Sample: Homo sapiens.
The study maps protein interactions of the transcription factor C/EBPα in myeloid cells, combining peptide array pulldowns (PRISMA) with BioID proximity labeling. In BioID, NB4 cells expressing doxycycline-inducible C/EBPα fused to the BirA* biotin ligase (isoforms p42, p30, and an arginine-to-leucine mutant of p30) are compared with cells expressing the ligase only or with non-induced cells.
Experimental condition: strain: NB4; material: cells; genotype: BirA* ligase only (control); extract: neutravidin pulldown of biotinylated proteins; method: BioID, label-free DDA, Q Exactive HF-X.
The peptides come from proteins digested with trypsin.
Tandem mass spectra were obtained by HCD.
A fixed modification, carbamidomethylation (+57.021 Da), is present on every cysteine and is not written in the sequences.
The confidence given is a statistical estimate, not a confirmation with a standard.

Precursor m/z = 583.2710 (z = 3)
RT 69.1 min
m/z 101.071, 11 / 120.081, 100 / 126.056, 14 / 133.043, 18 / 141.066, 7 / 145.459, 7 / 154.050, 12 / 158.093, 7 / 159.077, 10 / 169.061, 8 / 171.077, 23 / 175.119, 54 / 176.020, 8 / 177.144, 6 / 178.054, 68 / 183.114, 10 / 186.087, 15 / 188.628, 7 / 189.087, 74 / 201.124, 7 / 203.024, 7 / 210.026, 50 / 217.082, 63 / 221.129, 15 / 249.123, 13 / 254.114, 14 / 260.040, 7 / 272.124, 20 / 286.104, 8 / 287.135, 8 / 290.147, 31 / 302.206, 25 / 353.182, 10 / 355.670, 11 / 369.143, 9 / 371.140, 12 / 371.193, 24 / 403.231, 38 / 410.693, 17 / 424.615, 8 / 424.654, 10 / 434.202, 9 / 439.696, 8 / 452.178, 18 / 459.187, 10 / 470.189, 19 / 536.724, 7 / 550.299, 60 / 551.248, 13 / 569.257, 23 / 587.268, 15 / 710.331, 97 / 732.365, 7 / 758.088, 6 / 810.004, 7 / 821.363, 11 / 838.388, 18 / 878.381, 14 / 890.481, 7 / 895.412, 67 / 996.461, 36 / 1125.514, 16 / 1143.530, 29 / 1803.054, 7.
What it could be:
- SESTTVFTGQCFIDR (confidence 99%)
Mods: only the fixed ones | Elemental formula: C74H114N20O27S | Explained intensity: 66% | Bond coverage: 10 of 14 | From protein: Avidin (AVD, P02701) | Observed mass: 1746.791 Da | Specificity: one end was not made by the enzyme | Residues whose order the peaks leave open: S1-E2, S3-V6
Interpreted peaks:
m/z 101.071, 11 immonium Q / 120.081, 100 immonium F / 126.056, 14 n/a / 133.043, 18 immonium C(cam) / 141.066, 7 int TG-H2O / 145.459, 7 n/a / 154.050, 12 n/a / 158.093, 7 y1-NH3+ / 159.077, 10 int TG / 169.061, 8 n/a / 171.077, 23 n/a / 175.119, 54 y1+ / 176.020, 8 n/a / 177.144, 6 n/a / 178.054, 68 n/a / 183.114, 10 int TV-H2O / 186.087, 15 int GQ / 188.628, 7 n/a / 189.087, 74 a2+ / 201.124, 7 int TV / 203.024, 7 n/a / 210.026, 50 n/a / 217.082, 63 b2+ / 221.129, 15 int FT-CO / 249.123, 13 int FT / 254.114, 14 n/a / 260.040, 7 n/a / 272.124, 20 n/a / 286.104, 8 b3-H2O+ / 287.135, 8 int TGQ / 290.147, 31 y2+ / 302.206, 25 n/a / 353.182, 10 n/a / 355.670, 11 y5++ / 369.143, 9 n/a / 371.140, 12 n/a / 371.193, 24 n/a / 403.231, 38 y3+ / 410.693, 17 y6-H2O++ / 424.615, 8 n/a / 424.654, 10 n/a / 434.202, 9 int FTGQ / 439.696, 8 y7-NH3++ / 452.178, 18 n/a / 459.187, 10 n/a / 470.189, 19 n/a / 536.724, 7 n/a / 550.299, 60 y4+ / 551.248, 13 n/a / 569.257, 23 n/a / 587.268, 15 b6-H2O+ / 710.331, 97 y5+ / 732.365, 7 n/a / 758.088, 6 n/a / 810.004, 7 n/a / 821.363, 11 y6-NH3+ / 838.388, 18 y6+ / 878.381, 14 y7-NH3+ / 890.481, 7 n/a / 895.412, 67 y7+ / 996.461, 36 y8+ / 1125.514, 16 y9-H2O+ / 1143.530, 29 y9+ / 1803.054, 7 n/a.